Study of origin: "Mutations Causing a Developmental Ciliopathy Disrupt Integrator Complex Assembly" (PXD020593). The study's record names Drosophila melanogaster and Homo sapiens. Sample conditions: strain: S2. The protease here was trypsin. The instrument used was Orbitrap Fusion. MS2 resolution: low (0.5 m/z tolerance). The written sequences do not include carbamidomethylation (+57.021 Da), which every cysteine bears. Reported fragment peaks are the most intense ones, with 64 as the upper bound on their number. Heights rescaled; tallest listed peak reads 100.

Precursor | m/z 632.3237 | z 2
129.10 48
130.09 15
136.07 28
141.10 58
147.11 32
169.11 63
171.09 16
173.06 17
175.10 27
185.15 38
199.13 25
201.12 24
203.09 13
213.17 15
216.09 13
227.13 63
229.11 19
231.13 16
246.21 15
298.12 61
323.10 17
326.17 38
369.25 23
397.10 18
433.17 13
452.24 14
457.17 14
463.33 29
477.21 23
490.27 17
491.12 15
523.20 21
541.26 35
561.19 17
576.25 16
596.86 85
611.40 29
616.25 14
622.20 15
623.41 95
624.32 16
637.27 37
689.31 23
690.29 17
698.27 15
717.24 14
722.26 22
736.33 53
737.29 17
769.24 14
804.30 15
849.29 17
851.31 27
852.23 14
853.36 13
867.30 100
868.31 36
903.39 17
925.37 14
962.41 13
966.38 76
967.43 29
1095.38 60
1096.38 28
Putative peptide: APEVMVNNYVK
Match confidence: high
Formula: C56H90N14O17S
Monoisotopic mass: 1262.6329 Da
Precursor mass error: -0.0 ppm
Matched intensity: 53%
Cleavages seen: 9 of 10
Order not fixed by the main ion series: N8-Y9
Annotated peaks:
| m/z | ion |
|---|---|
| 867.30 | y7 |
| 623.41 | parent-18^2 |
| 596.86 | y10^2 |
| 966.38 | y8 |
| 169.11 | b2 |
| 298.12 | b3 |
| 1095.38 | y9 |
| 141.10 | a2 |
| 736.33 | y6 |
| 129.10 | y1-18 |
| 637.27 | y5 |
| 868.31 | y7 iso1 |
| 147.11 | y1 |
| 967.43 | y8 iso1 |
| 136.07 | imm. Y |
| 1096.38 | y9 iso1 |
| 523.20 | y4 |
| 229.11 | y2-17 |
| 397.10 | b4 |
| 737.29 | y6 iso1 |
| 246.21 | y2 |